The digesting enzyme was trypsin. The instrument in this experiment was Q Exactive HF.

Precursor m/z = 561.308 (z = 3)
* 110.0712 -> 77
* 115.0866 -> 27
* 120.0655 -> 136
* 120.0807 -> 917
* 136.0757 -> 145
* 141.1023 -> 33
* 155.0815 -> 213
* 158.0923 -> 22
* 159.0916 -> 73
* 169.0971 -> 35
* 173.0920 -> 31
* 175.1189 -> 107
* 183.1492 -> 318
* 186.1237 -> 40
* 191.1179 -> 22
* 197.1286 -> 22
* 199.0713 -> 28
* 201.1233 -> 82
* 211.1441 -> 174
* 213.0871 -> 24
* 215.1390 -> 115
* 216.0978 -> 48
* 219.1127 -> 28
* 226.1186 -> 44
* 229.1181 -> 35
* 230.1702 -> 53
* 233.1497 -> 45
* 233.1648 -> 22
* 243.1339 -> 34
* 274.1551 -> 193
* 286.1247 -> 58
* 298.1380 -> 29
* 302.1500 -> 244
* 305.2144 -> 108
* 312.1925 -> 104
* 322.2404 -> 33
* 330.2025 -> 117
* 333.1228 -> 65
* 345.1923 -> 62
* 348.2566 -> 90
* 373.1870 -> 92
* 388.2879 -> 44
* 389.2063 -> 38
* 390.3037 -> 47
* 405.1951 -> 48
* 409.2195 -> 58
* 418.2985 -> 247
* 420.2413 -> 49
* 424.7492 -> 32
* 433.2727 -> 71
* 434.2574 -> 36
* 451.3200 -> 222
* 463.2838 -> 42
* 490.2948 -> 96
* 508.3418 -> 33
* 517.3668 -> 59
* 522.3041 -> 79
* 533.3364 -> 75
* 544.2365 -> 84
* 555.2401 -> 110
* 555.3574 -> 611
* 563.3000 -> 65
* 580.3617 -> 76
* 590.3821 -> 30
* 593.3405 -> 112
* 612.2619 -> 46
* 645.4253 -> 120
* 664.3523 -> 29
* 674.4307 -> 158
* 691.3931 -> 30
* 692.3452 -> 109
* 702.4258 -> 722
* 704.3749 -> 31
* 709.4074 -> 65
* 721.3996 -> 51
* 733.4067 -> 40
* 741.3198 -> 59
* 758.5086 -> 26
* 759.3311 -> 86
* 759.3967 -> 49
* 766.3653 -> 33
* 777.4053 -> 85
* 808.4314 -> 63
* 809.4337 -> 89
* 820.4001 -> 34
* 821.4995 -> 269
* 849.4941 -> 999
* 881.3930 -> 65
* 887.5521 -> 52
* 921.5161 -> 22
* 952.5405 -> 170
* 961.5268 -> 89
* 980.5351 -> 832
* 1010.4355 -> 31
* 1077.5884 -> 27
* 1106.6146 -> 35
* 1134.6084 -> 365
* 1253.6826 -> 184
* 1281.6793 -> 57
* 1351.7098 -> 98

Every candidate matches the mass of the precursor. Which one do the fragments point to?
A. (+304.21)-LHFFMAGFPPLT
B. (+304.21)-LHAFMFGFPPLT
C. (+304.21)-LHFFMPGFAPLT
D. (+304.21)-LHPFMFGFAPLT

Answer: C ((+304.21)-LHFFMPGFAPLT).

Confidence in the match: 0.99
Fragment annotation: 849.4941 -> b4, 120.0807 -> immonium F, 980.5351 -> b5, 702.4258 -> b3, 555.3574 -> b2, 1134.6084 -> b7, 183.1492 -> PL-28 internal, 821.4995 -> a4, 418.2985 -> b1, 302.1500 -> PGF internal, 155.0815 -> PG internal, 1253.6826 -> a8, 211.1441 -> PL internal, 952.5405 -> a5, 674.4307 -> a3, 120.0655 -> y1, 330.2025 -> y3, 215.1390 -> y2-18, 305.2144 -> whole tag, 312.1925 -> y3-18, 373.1870 -> PGFA internal, 110.0712 -> immonium H, 286.1247 -> MPG internal, 1281.6793 -> b8, 390.3037 -> a1, 233.1497 -> y2, 1106.6146 -> a7, 169.0971 -> AP internal, 141.1023 -> AP-28 internal, 219.1127 -> FA internal, 1077.5884 -> b6, 191.1179 -> FA-28 internal